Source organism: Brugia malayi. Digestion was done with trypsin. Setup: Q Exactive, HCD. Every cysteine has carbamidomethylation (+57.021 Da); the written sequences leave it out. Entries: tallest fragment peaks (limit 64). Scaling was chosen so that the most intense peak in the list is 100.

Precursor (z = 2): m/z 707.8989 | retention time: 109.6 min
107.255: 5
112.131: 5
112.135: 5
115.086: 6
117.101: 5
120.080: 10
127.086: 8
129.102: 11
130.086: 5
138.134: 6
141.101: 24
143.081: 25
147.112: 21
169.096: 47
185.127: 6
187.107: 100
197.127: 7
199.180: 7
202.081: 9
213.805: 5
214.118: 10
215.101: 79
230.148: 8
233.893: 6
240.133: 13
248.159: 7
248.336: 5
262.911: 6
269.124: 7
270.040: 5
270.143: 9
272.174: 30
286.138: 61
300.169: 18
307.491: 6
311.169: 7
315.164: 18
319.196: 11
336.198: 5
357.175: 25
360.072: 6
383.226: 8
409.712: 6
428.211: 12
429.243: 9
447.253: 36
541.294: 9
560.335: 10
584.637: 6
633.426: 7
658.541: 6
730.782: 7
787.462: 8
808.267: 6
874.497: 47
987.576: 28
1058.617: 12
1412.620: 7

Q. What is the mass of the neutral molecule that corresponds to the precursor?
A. The neutral mass is 1413.783 Da, from (m/z − 1.00728) × 2.

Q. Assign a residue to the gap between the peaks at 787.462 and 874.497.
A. Peak-to-peak difference 87.035; matches serine (S), residue mass 87.032.

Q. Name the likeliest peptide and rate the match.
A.
1. DVAAALSNLIQATK, 99%

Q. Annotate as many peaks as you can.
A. 147.11 y1, 248.16 y2, 319.20 y3, 447.25 y4, 560.34 y5, 787.46 y7, 874.50 y8, 987.58 y9, 1058.62 y10, 215.10 b2, 286.14 b3, 357.18 b4, 428.21 b5, 541.29 b6, 129.10 y1-H2O, 130.09 y1-NH3, 230.15 y2-H2O, 429.24 y4-H2O, 187.11 a2, 115.09 internal AA-CO, 143.08 internal AA, 185.13 internal AL, 202.08 internal SN, 214.12 internal AAA, 315.16 internal LSN

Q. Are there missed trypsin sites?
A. It has none.

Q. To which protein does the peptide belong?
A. BMA-TLN-1, isoform a (bma-tln-1, A0A0J9Y905), residues 2091 to 2104 (not unique: other genes encoding it, 1).